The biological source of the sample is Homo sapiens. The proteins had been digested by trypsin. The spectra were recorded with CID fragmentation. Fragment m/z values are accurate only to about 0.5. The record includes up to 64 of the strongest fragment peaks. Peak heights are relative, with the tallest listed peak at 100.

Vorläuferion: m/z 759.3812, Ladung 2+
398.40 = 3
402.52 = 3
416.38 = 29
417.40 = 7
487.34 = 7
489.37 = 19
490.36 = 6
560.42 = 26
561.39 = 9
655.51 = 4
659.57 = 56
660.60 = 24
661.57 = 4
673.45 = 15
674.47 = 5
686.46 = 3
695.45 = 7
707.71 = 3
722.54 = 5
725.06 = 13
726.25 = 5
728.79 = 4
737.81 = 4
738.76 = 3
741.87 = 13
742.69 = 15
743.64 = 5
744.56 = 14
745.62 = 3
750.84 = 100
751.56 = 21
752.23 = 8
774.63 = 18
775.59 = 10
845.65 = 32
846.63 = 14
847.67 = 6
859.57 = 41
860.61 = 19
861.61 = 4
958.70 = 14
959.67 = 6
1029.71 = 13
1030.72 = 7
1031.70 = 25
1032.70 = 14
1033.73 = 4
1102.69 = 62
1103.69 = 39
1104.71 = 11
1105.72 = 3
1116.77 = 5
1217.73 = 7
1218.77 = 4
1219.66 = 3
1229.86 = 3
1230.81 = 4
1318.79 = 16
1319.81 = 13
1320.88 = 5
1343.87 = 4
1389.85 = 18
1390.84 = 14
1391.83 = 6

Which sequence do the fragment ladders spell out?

Given a precursor m/z of 759.3812 and a charge of 2+, the neutral mass equals 1516.748 Da.

Starting from water plus a proton (19.018), the y series reads from the C-terminus:
y(n) 402.52: +383.50 = residues left unassigned
y(n) 489.37: +86.85 = S
y(n) 560.42: +71.05 = A
y(n) 659.57: +99.15 = V
y(n) 774.63: +115.06 = D
y(n) 845.65: +71.02 = A
y(n) 1031.70: +186.05 = E(+57.02)
y(n) 1102.69: +70.99 = A
y(n) 1217.73: +115.04 = D
y(n) 1318.79: +101.06 = T
y(n) 1389.85: +71.06 = A
Delta (MH+ - last y): 127.91 = K/Q

Start at 1.007 (a proton) and follow the b series from the N-terminus:
b(n) 416.38: +415.37 = residues left unassigned
b(n) 487.34: +70.96 = A
b(n) 673.45: +186.11 = E(+57.02)
b(n) 744.56: +71.11 = A
b(n) 859.57: +115.01 = D
b(n) 958.70: +99.13 = V
b(n) 1029.71: +71.01 = A
b(n) 1116.77: +87.06 = S
b(n) 1229.86: +113.09 = L/I
b(n) 1343.87: +114.01 = N
From the end of the b ladder to the whole peptide (MH+, less water): 155.87 = R

The matched peptide is KATDAE[Carbamidomethyl]ADVASLNR, calculated mass 1516.748 Da. Telling L from I or K from Q takes more than these masses.

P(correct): 90%
Interpreted peaks: 398.40 [b4-H2O], 402.52 [y3], 416.38 [b4], 417.40 [b4 M+1], 487.34 [b5], 489.37 [y4], 490.36 [y4 M+1], 560.42 [y5], 561.39 [y5 M+1], 655.51 [b6-H2O], 659.57 [y6], 660.60 [y6 M+1], 673.45 [b6], 674.47 [b6 M+1], 695.45 [y13^2+], 744.56 [b7], 745.62 [b7 M+1], 750.84 [parent-H2O^2+], 774.63 [y7], 775.59 [y7 M+1], 845.65 [y8], 846.63 [y8 M+1], 859.57 [b8], 860.61 [b8 M+1], 958.70 [b9], 959.67 [b9 M+1], 1029.71 [b10], 1030.72 [b10 M+1], 1031.70 [y9], 1032.70 [y9 M+1], 1102.69 [y10], 1103.69 [y10 M+1], 1116.77 [b11], 1217.73 [y11], 1218.77 [y11 M+1], 1229.86 [b12], 1318.79 [y12], 1319.81 [y12 M+1], 1343.87 [b13], 1389.85 [y13], 1390.84 [y13 M+1]